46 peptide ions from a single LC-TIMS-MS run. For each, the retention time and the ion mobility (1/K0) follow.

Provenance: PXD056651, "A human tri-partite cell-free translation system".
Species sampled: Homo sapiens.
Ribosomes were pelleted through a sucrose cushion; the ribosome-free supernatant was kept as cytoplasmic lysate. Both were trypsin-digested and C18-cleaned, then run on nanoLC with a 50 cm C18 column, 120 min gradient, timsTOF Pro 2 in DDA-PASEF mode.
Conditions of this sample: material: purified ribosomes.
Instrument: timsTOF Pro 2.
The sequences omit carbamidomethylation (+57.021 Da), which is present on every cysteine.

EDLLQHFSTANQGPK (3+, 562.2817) RT 55.7 min; 1/K0 = 0.806
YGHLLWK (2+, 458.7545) RT 42.2 min; 1/K0 = 0.777
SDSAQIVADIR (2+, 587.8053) RT 49.4 min; 1/K0 = 0.892
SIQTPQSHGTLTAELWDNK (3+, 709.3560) RT 63.0 min; 1/K0 = 0.967
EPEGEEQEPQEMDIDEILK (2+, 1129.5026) RT 83.0 min; 1/K0 = 1.209
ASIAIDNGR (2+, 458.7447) RT 24.9 min; 1/K0 = 0.779
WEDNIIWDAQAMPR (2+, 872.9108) RT 87.8 min; 1/K0 = 1.085
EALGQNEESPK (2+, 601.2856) RT 16.0 min; 1/K0 = 0.926
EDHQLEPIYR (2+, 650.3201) RT 35.8 min; 1/K0 = 0.934
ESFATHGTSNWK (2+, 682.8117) RT 26.0 min; 1/K0 = 0.953
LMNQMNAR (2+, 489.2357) RT 20.7 min; 1/K0 = 0.797
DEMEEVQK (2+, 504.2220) RT 18.6 min; 1/K0 = 0.802
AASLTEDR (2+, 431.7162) RT 13.5 min; 1/K0 = 0.754
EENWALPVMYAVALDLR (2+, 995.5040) RT 105.4 min; 1/K0 = 1.189
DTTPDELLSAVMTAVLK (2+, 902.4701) RT 106.4 min; 1/K0 = 1.105
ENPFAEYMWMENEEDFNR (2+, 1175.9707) RT 99.8 min; 1/K0 = 1.191
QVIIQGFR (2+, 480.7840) RT 54.2 min; 1/K0 = 0.835
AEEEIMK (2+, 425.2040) RT 19.2 min; 1/K0 = 0.780
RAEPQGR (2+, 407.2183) RT 2.1 min; 1/K0 = 0.728
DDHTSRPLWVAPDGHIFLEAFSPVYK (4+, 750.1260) RT 102.7 min; 1/K0 = 0.946
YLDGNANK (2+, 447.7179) RT 11.7 min; 1/K0 = 0.782
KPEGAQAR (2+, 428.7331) RT 1.0 min; 1/K0 = 0.753
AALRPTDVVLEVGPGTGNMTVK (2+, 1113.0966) RT 75.9 min; 1/K0 = 1.240
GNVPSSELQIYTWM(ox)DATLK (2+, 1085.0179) RT 87.4 min; 1/K0 = 1.191
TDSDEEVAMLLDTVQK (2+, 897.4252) RT 92.5 min; 1/K0 = 1.066
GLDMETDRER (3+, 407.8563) RT 20.0 min; 1/K0 = 0.720
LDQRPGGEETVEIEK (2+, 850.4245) RT 32.7 min; 1/K0 = 1.038
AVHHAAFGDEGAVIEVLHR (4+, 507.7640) RT 57.2 min; 1/K0 = 0.835
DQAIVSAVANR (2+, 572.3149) RT 43.6 min; 1/K0 = 0.887
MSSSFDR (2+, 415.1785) RT 16.9 min; 1/K0 = 0.747
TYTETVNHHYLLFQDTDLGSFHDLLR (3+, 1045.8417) RT 89.4 min; 1/K0 = 1.138
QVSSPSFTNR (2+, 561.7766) RT 27.9 min; 1/K0 = 0.858
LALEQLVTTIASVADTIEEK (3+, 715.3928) RT 106.1 min; 1/K0 = 0.975
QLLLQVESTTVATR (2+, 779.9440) RT 71.6 min; 1/K0 = 1.054
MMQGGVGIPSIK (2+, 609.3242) RT 63.8 min; 1/K0 = 0.912
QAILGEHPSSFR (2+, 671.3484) RT 38.3 min; 1/K0 = 0.960
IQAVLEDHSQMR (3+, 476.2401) RT 33.7 min; 1/K0 = 0.773
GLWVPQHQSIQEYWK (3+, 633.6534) RT 73.3 min; 1/K0 = 0.821
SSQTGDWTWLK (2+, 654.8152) RT 69.0 min; 1/K0 = 0.932
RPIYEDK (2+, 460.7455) RT 12.2 min; 1/K0 = 0.787
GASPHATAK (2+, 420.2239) RT 2.6 min; 1/K0 = 0.748
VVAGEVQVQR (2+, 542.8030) RT 27.7 min; 1/K0 = 0.861
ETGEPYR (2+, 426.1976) RT 11.7 min; 1/K0 = 0.755
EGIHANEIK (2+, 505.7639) RT 16.1 min; 1/K0 = 0.837
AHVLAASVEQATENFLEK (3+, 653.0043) RT 79.2 min; 1/K0 = 0.857
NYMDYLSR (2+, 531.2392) RT 56.6 min; 1/K0 = 0.869